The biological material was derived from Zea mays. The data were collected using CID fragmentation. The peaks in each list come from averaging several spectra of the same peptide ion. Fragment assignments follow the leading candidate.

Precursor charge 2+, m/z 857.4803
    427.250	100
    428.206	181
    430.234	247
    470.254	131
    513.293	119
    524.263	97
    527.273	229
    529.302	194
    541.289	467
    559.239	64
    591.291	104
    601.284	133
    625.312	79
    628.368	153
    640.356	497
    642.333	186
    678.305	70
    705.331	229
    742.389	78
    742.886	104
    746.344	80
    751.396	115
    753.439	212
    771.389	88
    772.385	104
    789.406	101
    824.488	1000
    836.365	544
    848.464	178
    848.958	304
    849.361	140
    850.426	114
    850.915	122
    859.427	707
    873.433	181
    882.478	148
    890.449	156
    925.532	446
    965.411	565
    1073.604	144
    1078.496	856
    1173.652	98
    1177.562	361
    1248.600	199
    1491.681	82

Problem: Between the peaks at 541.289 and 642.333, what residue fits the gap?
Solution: The step is 101.044; threonine (T) has residue mass 101.048 and matches it.

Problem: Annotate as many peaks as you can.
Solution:
y4	430.234
y5 +V	529.302
y6 +V	628.368
y8 +PV	824.488
y9 +T	925.532
y11 +TF	1173.652
y14²⁺ +VDN	751.396
b4	427.250
b5 +N	541.289
b6 +T	642.333
b7 +F	789.406
b8 +T	890.449
y14-H2O²⁺	742.389
y14-NH3²⁺	742.886
b5-NH3	524.263
b6-NH3	625.312
b7-H2O	771.389
b7-NH3	772.385
b8-NH3	873.433
a5	513.293
parent-H2O²⁺	848.464
parent-NH3²⁺	848.958
int(VVDN)	428.206

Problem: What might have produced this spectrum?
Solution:
1. LVVDNTFTPVVVSPAR, probability 0.99

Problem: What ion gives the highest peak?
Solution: Ion y8 is the peak at m/z 824.488: the last 8 residues (PVVVSPAR), charge 1+.

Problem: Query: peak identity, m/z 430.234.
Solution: The ion observed at m/z 430.234 is y4. It represents the last 4 residues (SPAR), charge 1+.

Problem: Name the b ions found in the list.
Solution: b4, b5, b6, b7 and b8.